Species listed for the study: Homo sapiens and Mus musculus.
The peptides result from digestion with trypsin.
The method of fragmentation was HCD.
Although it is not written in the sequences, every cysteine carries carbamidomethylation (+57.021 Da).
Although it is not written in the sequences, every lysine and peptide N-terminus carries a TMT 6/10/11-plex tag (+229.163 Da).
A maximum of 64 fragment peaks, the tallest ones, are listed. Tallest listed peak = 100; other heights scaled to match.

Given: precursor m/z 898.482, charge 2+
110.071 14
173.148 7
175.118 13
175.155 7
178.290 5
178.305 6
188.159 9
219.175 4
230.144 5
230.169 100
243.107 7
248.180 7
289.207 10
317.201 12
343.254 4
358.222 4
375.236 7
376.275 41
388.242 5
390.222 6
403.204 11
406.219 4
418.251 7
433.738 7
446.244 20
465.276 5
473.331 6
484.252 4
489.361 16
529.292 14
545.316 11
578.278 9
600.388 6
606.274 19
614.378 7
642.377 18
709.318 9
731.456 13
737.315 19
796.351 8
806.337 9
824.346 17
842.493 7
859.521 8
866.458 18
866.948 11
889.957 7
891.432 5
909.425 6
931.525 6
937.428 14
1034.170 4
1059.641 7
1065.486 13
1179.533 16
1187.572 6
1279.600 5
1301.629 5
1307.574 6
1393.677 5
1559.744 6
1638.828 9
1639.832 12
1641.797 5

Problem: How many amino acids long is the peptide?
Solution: 11 amino acid residues.

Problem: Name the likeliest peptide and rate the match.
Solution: {"SECMSLQNQIK": "fairly high, 90%"}

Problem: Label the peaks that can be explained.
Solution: cleaved tag 230.169, a1 289.207, b1 317.201, y1 376.275, a2 418.251, b2 446.244, int(LQNQ) 484.252, y2 489.361, a3 578.278, y3-NH3 600.388, b3 606.274, a4 709.318, y4 731.456, b4 737.315, a5 796.351, b5-H2O 806.337, b5 824.346, y5-NH3 842.493, y5 859.521, p-NH3^2 889.957, b6 937.428, y7 1059.641, b7 1065.486, b8 1179.533, a9 1279.600, b9 1307.574

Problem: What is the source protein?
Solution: HAUS augmin-like complex, subunit 6 (Haus6, Q6NV99, Mus musculus), residues 205 to 215; the same sequence is also encoded elsewhere (other genes: 1).

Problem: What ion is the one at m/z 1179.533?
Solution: At m/z 1179.533: b8, corresponding to the first 8 residues (SECMSLQN), charge 1+.

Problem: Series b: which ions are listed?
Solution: b1, b2, b3, b4, b5, b6, b7, b8 and b9.